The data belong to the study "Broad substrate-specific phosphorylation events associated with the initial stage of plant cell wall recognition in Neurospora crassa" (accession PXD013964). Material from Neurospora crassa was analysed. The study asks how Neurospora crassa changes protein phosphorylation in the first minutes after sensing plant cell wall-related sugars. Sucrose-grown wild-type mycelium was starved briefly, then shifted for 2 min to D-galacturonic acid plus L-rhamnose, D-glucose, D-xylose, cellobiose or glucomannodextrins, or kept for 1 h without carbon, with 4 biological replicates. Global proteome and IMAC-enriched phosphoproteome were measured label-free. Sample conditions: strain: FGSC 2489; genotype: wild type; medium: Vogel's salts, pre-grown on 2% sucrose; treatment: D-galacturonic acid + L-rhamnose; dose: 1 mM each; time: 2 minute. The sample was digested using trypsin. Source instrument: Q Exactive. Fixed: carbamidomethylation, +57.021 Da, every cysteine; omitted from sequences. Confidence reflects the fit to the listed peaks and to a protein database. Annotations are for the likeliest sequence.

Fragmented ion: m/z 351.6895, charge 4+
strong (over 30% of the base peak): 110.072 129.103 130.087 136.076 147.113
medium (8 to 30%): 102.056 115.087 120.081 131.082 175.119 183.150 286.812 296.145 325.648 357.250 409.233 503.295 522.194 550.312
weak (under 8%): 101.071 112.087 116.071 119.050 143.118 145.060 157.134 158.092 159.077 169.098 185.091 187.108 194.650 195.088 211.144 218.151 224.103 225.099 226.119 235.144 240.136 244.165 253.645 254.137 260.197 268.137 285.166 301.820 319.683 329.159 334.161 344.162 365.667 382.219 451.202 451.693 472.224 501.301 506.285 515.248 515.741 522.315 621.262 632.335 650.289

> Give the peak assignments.
101.071	immonium Q
110.072	immonium H
120.081	b2-H2O²⁺
129.103	y1-H2O
130.087	y1-NH3
147.113	y1
240.136	b2-NH3
260.197	y2
268.137	b5-NH3²⁺
301.820	b8³⁺
319.683	y6²⁺
325.648	b6-NH3²⁺
334.161	b6²⁺
357.250	y3
472.224	b9-NH3²⁺
501.301	y5
515.248	b10-H2O²⁺
515.741	b10-NH3²⁺
650.289	b6-NH3

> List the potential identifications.
- KQGTHDVHGSPLK | secure

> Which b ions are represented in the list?
b6 and b8.